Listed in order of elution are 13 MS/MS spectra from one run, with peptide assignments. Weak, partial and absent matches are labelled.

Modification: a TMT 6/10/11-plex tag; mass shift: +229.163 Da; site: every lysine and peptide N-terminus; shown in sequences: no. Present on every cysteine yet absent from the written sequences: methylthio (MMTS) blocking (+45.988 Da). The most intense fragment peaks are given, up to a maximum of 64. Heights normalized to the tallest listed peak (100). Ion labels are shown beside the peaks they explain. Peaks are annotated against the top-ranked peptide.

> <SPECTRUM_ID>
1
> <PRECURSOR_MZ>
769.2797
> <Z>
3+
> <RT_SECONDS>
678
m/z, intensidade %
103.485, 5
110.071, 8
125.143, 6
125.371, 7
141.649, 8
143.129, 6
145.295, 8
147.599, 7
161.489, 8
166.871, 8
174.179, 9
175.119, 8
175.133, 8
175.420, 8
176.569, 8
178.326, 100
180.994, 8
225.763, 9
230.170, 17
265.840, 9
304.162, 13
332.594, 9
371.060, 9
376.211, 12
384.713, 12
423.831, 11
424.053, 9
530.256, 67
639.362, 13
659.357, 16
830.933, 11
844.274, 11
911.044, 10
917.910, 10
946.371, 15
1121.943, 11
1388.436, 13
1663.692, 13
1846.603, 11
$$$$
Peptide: no confident match
Measured neutral mass: 2304.817 Da

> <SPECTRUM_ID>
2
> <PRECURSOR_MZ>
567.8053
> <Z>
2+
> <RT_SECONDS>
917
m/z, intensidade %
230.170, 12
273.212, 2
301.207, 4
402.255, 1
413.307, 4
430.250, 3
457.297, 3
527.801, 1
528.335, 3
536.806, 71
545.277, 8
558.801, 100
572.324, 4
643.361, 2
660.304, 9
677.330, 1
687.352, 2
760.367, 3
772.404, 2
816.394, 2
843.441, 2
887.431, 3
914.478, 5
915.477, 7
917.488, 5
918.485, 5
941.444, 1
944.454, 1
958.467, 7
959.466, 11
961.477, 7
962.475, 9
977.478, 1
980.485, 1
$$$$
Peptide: unidentified
Measured neutral mass: 1133.596 Da

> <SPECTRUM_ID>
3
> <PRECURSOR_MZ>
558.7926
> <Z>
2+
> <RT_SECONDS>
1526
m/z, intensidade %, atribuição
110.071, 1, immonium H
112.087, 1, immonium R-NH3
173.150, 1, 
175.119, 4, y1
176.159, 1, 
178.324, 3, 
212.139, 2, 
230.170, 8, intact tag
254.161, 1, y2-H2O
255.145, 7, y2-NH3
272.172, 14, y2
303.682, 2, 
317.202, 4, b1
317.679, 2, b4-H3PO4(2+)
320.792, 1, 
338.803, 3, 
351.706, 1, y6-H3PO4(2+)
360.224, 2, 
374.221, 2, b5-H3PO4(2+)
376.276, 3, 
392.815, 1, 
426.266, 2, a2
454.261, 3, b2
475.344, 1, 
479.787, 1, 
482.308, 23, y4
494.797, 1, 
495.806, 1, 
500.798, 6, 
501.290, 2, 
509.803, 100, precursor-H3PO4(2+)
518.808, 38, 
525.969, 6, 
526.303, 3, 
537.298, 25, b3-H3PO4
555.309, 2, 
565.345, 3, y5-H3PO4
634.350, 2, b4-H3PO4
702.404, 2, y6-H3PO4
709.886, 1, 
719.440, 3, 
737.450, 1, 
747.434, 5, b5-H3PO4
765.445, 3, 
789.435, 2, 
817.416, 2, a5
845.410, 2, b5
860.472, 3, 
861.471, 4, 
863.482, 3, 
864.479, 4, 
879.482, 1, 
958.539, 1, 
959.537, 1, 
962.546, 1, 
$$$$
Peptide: SHT[Phospho]PIPR 0.80
Measured neutral mass: 1115.571 Da

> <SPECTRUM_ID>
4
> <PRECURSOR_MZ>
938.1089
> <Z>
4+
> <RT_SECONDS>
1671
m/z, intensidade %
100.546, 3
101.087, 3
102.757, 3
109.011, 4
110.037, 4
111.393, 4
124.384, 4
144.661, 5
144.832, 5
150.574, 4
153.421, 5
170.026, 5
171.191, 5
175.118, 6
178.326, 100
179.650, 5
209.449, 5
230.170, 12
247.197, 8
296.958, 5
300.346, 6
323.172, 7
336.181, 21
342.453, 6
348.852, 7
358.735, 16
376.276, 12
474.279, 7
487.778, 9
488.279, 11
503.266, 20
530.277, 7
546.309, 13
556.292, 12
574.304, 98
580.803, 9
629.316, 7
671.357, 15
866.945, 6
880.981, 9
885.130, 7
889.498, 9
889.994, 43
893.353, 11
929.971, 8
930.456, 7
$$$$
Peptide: not identified
Measured neutral mass: 3748.406 Da

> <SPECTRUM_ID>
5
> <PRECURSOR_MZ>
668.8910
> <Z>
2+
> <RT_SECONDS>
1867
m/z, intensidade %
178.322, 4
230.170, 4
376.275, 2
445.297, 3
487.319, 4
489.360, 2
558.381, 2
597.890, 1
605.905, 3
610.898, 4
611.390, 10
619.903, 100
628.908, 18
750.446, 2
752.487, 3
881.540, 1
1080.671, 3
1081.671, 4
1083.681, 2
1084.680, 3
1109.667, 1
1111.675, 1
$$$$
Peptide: no reliable match
Measured neutral mass: 1335.767 Da

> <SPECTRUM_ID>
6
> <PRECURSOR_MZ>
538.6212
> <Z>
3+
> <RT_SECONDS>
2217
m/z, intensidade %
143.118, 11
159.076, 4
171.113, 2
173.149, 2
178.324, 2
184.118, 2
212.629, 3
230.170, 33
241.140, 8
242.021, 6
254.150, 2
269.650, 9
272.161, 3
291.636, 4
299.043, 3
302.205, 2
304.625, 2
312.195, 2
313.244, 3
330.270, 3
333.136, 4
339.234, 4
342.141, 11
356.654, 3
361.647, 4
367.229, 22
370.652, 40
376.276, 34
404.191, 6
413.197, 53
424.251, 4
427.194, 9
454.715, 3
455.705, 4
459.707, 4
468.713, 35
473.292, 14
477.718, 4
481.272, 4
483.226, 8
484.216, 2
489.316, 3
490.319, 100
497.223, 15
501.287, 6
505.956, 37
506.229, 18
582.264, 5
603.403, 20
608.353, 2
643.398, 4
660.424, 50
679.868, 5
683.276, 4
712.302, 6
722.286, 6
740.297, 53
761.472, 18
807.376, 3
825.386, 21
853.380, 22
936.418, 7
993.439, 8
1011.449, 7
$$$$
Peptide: no peptide assigned
Measured neutral mass: 1612.842 Da

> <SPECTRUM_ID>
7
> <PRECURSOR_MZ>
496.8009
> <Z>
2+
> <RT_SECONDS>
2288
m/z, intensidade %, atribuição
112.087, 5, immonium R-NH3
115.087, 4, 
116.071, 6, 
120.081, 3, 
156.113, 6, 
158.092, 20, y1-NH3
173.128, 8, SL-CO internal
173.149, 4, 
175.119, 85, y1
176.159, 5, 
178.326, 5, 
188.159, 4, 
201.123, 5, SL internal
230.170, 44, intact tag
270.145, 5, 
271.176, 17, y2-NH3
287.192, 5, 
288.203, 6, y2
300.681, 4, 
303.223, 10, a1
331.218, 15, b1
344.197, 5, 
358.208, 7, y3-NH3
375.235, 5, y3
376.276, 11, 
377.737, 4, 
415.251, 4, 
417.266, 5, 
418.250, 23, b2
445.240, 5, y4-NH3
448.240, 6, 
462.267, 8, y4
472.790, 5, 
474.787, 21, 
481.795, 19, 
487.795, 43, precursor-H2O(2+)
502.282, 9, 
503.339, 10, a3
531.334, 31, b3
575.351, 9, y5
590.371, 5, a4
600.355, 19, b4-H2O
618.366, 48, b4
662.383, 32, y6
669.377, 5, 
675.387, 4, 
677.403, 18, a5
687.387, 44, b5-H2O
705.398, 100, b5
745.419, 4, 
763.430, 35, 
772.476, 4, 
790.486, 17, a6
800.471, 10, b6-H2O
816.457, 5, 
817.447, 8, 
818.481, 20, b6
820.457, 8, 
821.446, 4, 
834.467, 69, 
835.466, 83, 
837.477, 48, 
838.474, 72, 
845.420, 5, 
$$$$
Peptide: TSLSSLR 0.90
Calculated mass: 991.5865 Da | Matched intensity: 58% | Bonds covered: 6 of 6 | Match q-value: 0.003 | Measured neutral mass: 991.587 Da

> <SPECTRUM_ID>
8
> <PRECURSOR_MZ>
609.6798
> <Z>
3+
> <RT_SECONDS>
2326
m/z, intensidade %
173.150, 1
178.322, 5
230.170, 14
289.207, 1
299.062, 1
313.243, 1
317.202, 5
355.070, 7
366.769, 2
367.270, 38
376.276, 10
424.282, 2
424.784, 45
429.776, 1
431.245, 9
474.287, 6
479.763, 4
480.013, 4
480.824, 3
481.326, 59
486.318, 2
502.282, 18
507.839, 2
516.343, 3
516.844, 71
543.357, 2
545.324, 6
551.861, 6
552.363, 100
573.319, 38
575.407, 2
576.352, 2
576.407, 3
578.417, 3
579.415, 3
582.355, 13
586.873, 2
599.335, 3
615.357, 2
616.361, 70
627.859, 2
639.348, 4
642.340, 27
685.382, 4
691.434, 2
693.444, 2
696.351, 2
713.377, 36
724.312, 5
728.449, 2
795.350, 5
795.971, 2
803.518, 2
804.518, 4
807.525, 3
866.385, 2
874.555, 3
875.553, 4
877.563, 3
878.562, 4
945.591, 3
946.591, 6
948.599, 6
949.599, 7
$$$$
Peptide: none found
Measured neutral mass: 1826.018 Da

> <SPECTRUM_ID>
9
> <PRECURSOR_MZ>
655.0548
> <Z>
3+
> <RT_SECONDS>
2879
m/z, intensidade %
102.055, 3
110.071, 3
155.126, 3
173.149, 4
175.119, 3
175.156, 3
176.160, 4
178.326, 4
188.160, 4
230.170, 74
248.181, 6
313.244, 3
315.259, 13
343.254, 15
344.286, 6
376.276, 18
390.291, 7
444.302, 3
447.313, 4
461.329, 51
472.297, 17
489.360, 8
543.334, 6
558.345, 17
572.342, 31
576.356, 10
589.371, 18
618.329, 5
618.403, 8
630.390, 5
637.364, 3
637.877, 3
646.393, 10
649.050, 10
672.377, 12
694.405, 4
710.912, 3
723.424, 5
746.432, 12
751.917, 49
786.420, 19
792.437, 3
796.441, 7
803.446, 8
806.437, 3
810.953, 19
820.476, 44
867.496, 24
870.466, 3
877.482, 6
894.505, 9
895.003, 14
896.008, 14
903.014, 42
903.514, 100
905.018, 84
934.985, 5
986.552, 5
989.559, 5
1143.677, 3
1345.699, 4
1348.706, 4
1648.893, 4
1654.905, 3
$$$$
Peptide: not identified
Measured neutral mass: 1962.143 Da

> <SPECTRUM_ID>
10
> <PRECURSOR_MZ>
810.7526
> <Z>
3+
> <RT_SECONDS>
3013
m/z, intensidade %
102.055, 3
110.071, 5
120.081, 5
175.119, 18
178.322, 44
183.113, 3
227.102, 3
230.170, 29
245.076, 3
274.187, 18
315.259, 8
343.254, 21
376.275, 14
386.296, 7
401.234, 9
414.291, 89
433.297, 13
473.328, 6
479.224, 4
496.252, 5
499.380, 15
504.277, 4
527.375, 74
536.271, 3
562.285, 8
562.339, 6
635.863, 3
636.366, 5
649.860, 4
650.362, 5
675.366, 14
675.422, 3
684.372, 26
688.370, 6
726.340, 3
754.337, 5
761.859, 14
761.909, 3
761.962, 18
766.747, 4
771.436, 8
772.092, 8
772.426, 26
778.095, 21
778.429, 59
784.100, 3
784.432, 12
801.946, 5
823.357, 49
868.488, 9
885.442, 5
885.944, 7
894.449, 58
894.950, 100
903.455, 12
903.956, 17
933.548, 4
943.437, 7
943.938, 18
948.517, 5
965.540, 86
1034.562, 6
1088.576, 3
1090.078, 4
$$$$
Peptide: not identified
Measured neutral mass: 2429.236 Da

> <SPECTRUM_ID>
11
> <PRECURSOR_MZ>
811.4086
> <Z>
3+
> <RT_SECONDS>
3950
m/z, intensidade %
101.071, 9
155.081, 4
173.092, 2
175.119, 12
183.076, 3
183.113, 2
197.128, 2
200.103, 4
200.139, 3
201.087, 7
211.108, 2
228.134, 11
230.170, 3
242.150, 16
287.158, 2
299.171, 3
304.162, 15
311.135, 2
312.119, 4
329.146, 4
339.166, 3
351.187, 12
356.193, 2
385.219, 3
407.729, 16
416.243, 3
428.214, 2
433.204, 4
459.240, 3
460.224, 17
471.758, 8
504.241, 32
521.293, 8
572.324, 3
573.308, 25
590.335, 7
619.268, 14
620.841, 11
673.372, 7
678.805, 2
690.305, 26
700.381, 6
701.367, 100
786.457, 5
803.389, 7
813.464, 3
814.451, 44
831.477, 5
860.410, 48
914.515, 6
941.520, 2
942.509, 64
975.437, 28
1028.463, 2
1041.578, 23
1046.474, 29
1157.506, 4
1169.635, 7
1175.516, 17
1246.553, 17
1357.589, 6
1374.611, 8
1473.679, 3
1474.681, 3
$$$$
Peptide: unassigned
Measured neutral mass: 2431.204 Da

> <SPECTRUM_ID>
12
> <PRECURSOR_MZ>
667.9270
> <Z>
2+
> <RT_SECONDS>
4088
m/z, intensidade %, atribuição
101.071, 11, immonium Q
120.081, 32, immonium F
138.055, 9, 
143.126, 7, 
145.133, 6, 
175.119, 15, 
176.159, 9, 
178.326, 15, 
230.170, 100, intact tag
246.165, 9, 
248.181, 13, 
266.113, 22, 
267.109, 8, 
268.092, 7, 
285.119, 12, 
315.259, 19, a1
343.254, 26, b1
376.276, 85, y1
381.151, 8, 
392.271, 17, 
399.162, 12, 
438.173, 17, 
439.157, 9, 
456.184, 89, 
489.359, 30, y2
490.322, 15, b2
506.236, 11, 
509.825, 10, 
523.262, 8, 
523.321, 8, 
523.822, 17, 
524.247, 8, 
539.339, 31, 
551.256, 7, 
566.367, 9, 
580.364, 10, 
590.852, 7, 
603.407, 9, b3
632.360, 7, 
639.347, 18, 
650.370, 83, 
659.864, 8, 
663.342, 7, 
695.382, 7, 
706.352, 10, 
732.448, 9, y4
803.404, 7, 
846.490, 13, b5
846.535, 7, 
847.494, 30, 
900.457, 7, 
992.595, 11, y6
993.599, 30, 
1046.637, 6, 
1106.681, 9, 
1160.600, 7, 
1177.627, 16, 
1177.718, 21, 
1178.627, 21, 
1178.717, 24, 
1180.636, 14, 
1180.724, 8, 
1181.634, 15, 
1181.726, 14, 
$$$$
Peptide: IFLQDIK 0.40
Measured neutral mass: 1333.839 Da

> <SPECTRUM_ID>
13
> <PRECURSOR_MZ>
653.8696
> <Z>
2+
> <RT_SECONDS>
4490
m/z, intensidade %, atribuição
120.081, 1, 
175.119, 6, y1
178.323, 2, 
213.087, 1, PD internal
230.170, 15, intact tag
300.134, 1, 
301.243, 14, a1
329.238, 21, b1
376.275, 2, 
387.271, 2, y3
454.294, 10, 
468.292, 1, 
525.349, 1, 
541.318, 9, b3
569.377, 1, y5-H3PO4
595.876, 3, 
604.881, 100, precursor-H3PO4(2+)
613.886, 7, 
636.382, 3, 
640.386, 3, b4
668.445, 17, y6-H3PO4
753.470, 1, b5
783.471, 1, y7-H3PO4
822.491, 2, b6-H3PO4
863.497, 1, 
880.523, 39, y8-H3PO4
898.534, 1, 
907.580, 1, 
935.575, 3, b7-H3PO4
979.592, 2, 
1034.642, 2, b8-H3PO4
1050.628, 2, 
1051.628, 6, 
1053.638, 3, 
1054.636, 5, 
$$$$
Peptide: VPDVLS[Phospho]LVR 0.99
Calculated mass: 1305.7260 Da | Matched intensity: 82% | Bonds covered: 6 of 8 | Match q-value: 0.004 | Measured neutral mass: 1305.725 Da

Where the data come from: The sample was sourced from Mus musculus. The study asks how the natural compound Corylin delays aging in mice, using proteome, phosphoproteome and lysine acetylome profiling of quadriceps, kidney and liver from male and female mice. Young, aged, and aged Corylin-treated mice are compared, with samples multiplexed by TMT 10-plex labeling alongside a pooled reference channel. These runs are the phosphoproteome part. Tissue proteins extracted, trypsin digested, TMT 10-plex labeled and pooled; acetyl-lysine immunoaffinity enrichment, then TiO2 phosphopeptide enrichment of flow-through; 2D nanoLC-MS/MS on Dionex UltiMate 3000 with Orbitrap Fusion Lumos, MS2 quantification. Experimental condition: strain: C57BL/6J; material: quadriceps muscle; extract: TiO2 phosphopeptide enrichment (acetyl-lysine flow-through); sex: male; mixed groups: young, aged, aged + Corylin, pooled reference. The digesting enzyme was trypsin. MS instrument: Orbitrap Fusion Lumos.